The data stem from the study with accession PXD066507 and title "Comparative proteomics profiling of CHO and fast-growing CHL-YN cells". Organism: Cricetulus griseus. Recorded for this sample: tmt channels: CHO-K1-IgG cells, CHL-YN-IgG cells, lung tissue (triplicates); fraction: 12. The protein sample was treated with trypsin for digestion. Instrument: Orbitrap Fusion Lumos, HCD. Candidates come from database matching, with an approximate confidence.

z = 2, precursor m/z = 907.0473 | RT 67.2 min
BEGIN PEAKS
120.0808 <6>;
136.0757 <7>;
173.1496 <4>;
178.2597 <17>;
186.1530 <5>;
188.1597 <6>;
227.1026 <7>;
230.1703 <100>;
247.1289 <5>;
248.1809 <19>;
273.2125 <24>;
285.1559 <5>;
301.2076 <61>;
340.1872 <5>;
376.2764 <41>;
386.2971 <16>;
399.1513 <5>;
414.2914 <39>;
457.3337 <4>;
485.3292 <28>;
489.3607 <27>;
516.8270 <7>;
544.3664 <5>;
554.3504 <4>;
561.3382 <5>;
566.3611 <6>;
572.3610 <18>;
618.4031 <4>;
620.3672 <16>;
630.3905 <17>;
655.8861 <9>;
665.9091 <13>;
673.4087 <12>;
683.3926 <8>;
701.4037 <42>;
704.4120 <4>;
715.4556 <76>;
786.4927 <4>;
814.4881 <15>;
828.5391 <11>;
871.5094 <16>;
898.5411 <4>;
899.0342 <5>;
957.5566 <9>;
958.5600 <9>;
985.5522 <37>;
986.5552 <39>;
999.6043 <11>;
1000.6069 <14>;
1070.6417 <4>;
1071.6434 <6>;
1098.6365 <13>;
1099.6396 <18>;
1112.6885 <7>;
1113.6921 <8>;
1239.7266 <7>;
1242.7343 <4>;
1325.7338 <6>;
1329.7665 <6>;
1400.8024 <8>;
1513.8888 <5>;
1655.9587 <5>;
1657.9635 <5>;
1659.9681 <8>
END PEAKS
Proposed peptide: (+229.16)-AIASELGNLPELK(+229.16) 0.99
Mods: a TMT 6/10/11-plex tag on the N-terminus and a TMT 6/10/11-plex tag on K13 | Precursor mass error: +2.1 ppm | Bonds covered: 12 of 12 | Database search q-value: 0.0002 | Order taken from the database: none
Ions assigned: 227.1026 = int PE; 230.1703 = tag ion; 273.2125 = a1; 285.1559 = int LGN; 301.2076 = b1; 340.1872 = int LPE; 376.2764 = y1; 386.2971 = a2; 414.2914 = b2; 457.3337 = a3; 485.3292 = b3; 489.3607 = y2; 544.3664 = a4; 554.3504 = b4-H2O; 572.3610 = b4; 618.4031 = y3; 655.8861 = y10-H2O^2+; 673.4087 = a5; 683.3926 = b5-H2O; 701.4037 = b5; 715.4556 = y4; 786.4927 = a6; 814.4881 = b6; 828.5391 = y5; 871.5094 = b7; 898.5411 = precursor-NH3^2+; 957.5566 = a8; 958.5600 = a8 M+1; 985.5522 = b8; 986.5552 = b8 M+1; 999.6043 = y7; 1000.6069 = y7 M+1; 1070.6417 = a9; 1098.6365 = b9; 1112.6885 = y8; 1113.6921 = y8 M+1